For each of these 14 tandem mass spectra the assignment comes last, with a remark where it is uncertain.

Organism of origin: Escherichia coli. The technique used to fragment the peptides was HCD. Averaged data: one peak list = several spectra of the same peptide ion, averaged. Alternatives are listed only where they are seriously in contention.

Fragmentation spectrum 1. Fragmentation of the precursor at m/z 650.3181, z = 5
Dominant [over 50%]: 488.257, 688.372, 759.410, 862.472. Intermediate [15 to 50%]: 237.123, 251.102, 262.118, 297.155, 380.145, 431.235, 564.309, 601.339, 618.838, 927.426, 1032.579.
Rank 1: DALRQNGDGVGGSITYDYEGFGIGGAISSSKR
ID confidence: possible
Also possible: none found
What each peak is: 564.309 [y5], 862.472 [y9], 1032.579 [y11], 618.838 [y13(2+)], 927.426 [b9], 262.118 [int GFG], 380.145 [int TYD]

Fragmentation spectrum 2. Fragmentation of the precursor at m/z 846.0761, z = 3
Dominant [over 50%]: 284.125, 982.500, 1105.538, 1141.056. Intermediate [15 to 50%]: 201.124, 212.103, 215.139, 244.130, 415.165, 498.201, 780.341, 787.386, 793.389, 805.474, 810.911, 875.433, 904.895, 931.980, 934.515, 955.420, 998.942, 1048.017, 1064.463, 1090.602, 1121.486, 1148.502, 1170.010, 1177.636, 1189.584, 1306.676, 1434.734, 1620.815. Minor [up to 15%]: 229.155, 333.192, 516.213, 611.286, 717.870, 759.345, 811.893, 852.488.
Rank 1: ASPADMTLEWQESGVEGANRFLK
ID confidence: confident
Also possible: none found
Modified residues: none | Formula: C110H170N30O37S | Monoisotopic mass: 2535.2064 Da | Backbone bonds with an ion: 14 of 22
What each peak is: 805.474 [y7], 934.515 [y8], 1090.602 [y10], 1177.636 [y11], 1306.676 [y12], 1434.734 [y13], 717.870 [y13(2+)], 1620.815 [y14], 810.911 [y14(2+)], 875.433 [y15(2+)], 931.980 [y16(2+)], 982.500 [y17(2+)], 1048.017 [y18(2+)], 1105.538 [y19(2+)], 1141.056 [y20(2+)], 1189.584 [y21(2+)], 793.389 [y21(3+)], 215.139 [int TL], 244.130 [int SGV], 284.125 [int PAD], 415.165 [int PADM], 516.213 [int PADMT]

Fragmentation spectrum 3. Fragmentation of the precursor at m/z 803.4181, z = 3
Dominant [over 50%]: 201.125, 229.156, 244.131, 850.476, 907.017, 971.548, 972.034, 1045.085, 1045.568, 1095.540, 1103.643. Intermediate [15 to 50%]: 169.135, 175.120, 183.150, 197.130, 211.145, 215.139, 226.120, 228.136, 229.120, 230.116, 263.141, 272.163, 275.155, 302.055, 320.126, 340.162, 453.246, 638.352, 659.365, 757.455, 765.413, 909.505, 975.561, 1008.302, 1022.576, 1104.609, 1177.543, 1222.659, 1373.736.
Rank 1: DGFFEIGLRPWDFAAGELLVR
ID confidence: probable
Also possible: none found
Modified residues: none | Formula: C114H166N28O30 | Monoisotopic mass: 2407.2325 Da | Backbone bonds with an ion: 9 of 20
What each peak is: 175.120 [y1], 757.455 [y7], 975.561 [y9], 1373.736 [y12], 765.413 [y13(2+)], 850.476 [y15(2+)], 907.017 [y16(2+)], 971.548 [y17(2+)], 1045.085 [y18(2+)], 320.126 [b3], 972.034 [y17(2+)+i]

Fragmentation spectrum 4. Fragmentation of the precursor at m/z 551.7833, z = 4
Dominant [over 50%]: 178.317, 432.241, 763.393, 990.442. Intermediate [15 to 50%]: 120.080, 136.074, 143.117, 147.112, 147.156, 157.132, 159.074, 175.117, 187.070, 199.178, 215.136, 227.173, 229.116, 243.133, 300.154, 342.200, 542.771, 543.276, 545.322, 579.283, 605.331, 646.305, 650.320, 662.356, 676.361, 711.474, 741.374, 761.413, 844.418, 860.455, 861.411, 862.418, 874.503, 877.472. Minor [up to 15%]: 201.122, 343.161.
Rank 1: DALEAAGLKADSAEVSMIPSTK
ID confidence: probable
Also possible: none found
Modified residues: none | Formula: C93H158N24O35S | Monoisotopic mass: 2203.1042 Da | Backbone bonds with an ion: 8 of 21
What each peak is: 147.112 [y1], 432.241 [y4], 545.322 [y5], 676.361 [y6], 763.393 [y7], 187.070 [b2], 300.154 [b3], 741.374 [b8], 844.418 [y17-NH3(2+)], 159.074 [a2]

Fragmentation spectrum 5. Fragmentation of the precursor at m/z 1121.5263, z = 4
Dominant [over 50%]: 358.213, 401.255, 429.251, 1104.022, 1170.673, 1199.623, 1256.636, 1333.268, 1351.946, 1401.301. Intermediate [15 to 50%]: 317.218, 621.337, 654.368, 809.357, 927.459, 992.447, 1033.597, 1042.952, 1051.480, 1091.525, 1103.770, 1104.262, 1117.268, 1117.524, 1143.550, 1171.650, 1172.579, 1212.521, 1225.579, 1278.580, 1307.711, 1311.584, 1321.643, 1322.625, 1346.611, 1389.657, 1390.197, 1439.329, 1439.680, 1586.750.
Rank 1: APLFGYC[Carbamidomethyl]C[Carbamidomethyl]SGVVYTEHEN[Deamidated]PEETMYQVLHHQFVASALAVK
ID confidence: probable
Also possible: none found
Modified residues: carbamidomethylation on C7, carbamidomethylation on C8 and deamidation on N18 | Formula: C201H296N50O61S3 | Monoisotopic mass: 4482.0759 Da | Backbone bonds with an ion: 15 of 38
What each peak is: 317.218 [y3], 1033.597 [y10], 1170.673 [y11], 1307.711 [y12], 654.368 [y12(2+)], 1199.623 [y21(2+)], 1321.643 [y23(2+)], 1390.197 [y24(2+)], 1586.750 [y27(2+)], 1225.579 [y32(3+)], 1333.268 [y34(3+)], 1401.301 [y36(3+)], 1103.770 [y38(4+)], 429.251 [b4], 809.357 [b7], 1212.521 [b11], 1311.584 [b12], 1351.946 [b35(3+)], 1389.657 [b36(3+)], 401.255 [a4], 1117.268 [p-NH3(4+)], 358.213 [int PLF], 1104.022 [y38(4+)+i], 1104.262 [y38(4+)+2i], 1117.524 [p-NH3(4+)+i]

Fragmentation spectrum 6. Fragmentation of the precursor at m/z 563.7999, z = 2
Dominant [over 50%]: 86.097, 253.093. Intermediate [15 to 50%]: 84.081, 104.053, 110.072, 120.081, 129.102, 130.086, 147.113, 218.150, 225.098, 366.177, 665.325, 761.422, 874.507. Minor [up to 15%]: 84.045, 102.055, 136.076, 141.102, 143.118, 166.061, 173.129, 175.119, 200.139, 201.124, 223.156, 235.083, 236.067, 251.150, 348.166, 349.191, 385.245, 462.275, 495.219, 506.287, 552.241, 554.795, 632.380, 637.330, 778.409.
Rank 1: DHIEGILMAK
ID confidence: confident
Also possible: none found
Modified residues: none | Formula: C49H83N13O15S | Monoisotopic mass: 1125.5852 Da | Backbone bonds with an ion: 9 of 9
What each peak is: 147.113 [y1], 218.150 [y2], 349.191 [y3], 462.275 [y4], 632.380 [y6], 761.422 [y7], 874.507 [y8], 506.287 [y9(2+)], 253.093 [b2], 366.177 [b3], 495.219 [b4], 552.241 [b5], 665.325 [b6], 778.409 [b7], 129.102 [y1-H2O], 130.086 [y1-NH3], 200.139 [y2-H2O], 201.124 [y2-NH3], 235.083 [b2-H2O], 348.166 [b3-H2O], 225.098 [a2], 637.330 [a6], 554.795 [p-H2O(2+)], 223.156 [int HI-CO], 251.150 [int HI], 84.045 [Imm-E-H2O], 84.081 [Imm-K-NH3], 86.097 [Imm-L/I], 102.055 [Imm-E], 104.053 [Imm-M], 110.072 [Imm-H]

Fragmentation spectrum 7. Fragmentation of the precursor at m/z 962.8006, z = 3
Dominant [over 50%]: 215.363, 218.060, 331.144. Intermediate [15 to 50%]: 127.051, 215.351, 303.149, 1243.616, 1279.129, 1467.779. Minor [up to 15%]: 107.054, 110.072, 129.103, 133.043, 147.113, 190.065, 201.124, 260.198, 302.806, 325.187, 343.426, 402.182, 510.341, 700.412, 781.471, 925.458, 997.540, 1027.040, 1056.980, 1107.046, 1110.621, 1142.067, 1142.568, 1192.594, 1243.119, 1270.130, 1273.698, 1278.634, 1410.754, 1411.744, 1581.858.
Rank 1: C[Carbamidomethyl]GIATTAC[Carbamidomethyl]EENVIGHYITDRDHIIK
ID confidence: confident
Also possible: none found
Modified residues: carbamidomethylation on C1 and carbamidomethylation on C8 | Formula: C122H196N36O41S2 | Monoisotopic mass: 2885.3800 Da | Backbone bonds with an ion: 14 of 24
What each peak is: 147.113 [y1], 260.198 [y2], 510.341 [y4], 781.471 [y6], 997.540 [y8], 1110.621 [y9], 1273.698 [y10], 1410.754 [y11], 1467.779 [y12], 1142.067 [y19(2+)], 1192.594 [y20(2+)], 1243.119 [y21(2+)], 1278.634 [y22(2+)], 218.060 [b2], 331.144 [b3], 402.182 [b4], 129.103 [y1-H2O], 1270.130 [y22-NH3(2+)], 133.043 [a1], 190.065 [a2], 303.149 [a3], 110.072 [Imm-H], 1142.568 [y19(2+)+i], 1243.616 [y21(2+)+i], 1411.744 [y11+i]

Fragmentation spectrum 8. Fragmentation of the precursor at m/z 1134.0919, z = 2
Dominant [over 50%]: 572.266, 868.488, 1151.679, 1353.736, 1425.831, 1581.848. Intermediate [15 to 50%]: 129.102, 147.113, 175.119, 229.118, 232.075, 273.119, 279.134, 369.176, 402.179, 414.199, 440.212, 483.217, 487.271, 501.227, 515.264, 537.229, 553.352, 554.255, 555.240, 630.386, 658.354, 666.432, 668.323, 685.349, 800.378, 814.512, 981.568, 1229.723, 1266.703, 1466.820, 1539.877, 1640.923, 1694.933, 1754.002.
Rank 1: DLAN[Deamidated]SAIDLSDGLISDLGHIVK
ID confidence: confident
Also possible: none found
Modified residues: deamidation on N4 | Formula: C98H163N25O36 | Monoisotopic mass: 2266.1693 Da | Backbone bonds with an ion: 11 of 21
What each peak is: 147.113 [y1], 666.432 [y6], 868.488 [y8], 981.568 [y9], 1151.679 [y11], 1266.703 [y12], 1353.736 [y13], 1466.820 [y14], 1581.848 [y15], 1694.933 [y16], 229.118 [b2], 129.102 [y1-H2O], 555.240 [b6-H2O], 668.323 [b7-H2O]

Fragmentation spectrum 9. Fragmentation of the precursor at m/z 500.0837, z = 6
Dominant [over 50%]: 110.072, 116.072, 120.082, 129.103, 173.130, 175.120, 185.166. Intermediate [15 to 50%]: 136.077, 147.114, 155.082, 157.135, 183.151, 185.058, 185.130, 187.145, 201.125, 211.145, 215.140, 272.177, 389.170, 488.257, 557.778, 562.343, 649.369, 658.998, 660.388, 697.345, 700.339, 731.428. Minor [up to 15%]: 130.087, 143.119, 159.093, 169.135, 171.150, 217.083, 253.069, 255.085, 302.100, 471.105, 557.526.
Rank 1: DDNLVVLHDHYLDRVTDVADRFPDR
ID confidence: possible
Also possible: none found
What each peak is: 175.120 [y1], 488.257 [y8(2+)], 658.998 [y16(3+)], 697.345 [y17(3+)], 110.072 [Imm-H], 120.082 [Imm-F], 136.077 [Imm-Y]

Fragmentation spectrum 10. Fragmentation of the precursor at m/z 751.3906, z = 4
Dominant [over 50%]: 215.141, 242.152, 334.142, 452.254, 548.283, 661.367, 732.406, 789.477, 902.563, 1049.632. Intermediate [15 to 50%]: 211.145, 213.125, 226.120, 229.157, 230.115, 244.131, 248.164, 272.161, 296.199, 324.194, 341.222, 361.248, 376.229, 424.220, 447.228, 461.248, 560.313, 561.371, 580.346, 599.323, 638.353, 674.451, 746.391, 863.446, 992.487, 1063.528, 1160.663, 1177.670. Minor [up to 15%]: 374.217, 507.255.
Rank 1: DAFILWLNQNVQAAELLAEMAISSAQR
ID confidence: probable
Also possible: none found
Modified residues: none | Formula: C133H212N36O41S | Monoisotopic mass: 3001.5331 Da | Backbone bonds with an ion: 12 of 26
What each peak is: 374.217 [y3], 461.248 [y4], 548.283 [y5], 661.367 [y6], 732.406 [y7], 863.446 [y8], 992.487 [y9], 1063.528 [y10], 334.142 [b3], 447.228 [b4], 560.313 [b5], 746.391 [b6], 272.161 [int AIS]

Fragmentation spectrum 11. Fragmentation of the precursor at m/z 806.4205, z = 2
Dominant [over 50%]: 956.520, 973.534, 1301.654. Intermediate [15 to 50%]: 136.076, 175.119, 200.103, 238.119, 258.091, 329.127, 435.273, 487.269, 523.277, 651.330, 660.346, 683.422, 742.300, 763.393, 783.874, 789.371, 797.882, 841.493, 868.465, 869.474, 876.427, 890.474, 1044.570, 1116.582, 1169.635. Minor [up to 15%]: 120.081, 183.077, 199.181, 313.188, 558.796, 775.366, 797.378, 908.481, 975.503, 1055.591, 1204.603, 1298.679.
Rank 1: AQLEN[Deamidated]VDSAPVQALR
ID confidence: confident
Also possible: none found
Modified residues: deamidation on N5 | Formula: C68H114N20O25 | Monoisotopic mass: 1610.8264 Da | Backbone bonds with an ion: 7 of 14
What each peak is: 175.119 [y1], 683.422 [y6], 841.493 [y8], 956.520 [y9], 1055.591 [y10], 200.103 [b2], 313.188 [b3], 183.077 [b2-NH3]

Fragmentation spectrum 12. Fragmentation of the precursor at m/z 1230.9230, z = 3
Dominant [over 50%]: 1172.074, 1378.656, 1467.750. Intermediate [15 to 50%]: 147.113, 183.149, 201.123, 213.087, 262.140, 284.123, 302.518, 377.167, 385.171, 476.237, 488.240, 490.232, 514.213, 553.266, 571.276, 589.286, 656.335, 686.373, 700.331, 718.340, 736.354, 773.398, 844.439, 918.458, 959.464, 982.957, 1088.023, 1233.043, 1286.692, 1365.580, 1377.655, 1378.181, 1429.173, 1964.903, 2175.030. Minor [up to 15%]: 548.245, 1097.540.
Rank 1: AVSTETFVTPDAEPAPLPAEEIEAEHDASPLVDDK
ID confidence: probable
Also possible: none found
Modified residues: none | Formula: C161H248N38O61 | Monoisotopic mass: 3689.7472 Da | Backbone bonds with an ion: 15 of 34
What each peak is: 147.113 [y1], 262.140 [y2], 377.167 [y3], 476.237 [y4], 686.373 [y6], 773.398 [y7], 844.439 [y8], 959.464 [y9], 1964.903 [y18], 982.957 [y18(2+)], 2175.030 [y20], 1088.023 [y20(2+)], 1172.074 [y22(2+)], 1378.181 [y26(2+)], 488.240 [b5], 589.286 [b6], 736.354 [b7], 571.276 [b6-H2O], 718.340 [b7-H2O], 918.458 [b9-H2O], 201.123 [int VT], 213.087 [int PD], 284.123 [int PDA], 385.171 [int TPDA]

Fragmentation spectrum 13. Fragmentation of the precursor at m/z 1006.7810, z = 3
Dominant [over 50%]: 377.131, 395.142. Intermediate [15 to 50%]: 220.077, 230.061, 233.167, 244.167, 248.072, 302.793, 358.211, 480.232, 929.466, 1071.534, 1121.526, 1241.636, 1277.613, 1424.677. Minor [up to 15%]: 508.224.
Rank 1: C[Carbamidomethyl]SFIYTEGC[Carbamidomethyl]DFTLFGVNYENKDNPK
ID confidence: probable
Also possible: none found
Modified residues: carbamidomethylation on C1 and carbamidomethylation on C9 | Formula: C134H192N32O44S2 | Monoisotopic mass: 3017.3212 Da | Backbone bonds with an ion: 8 of 24
What each peak is: 244.167 [y2], 358.211 [y3], 1121.526 [y9], 1277.613 [y11], 1424.677 [y12], 248.072 [b2], 395.142 [b3], 508.224 [b4], 230.061 [b2-H2O], 377.131 [b3-H2O], 220.077 [a2], 480.232 [a4]

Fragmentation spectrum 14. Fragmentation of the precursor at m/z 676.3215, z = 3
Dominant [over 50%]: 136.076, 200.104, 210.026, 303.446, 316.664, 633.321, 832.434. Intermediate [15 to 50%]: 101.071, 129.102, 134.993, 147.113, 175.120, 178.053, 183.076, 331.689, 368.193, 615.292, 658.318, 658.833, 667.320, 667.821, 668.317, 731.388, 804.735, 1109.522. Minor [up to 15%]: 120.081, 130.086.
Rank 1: AQSVTTDSQGGYTVPTQMR
ID confidence: probable
Also possible: none found
Modified residues: none | Formula: C83H135N25O32S | Monoisotopic mass: 2025.9426 Da | Backbone bonds with an ion: 5 of 18
What each peak is: 175.120 [y1], 316.664 [y5(2+)], 731.388 [y6], 832.434 [y7], 200.104 [b2], 615.292 [y5-NH3], 183.076 [b2-NH3], 368.193 [b4-H2O], 101.071 [Imm-Q], 136.076 [Imm-Y]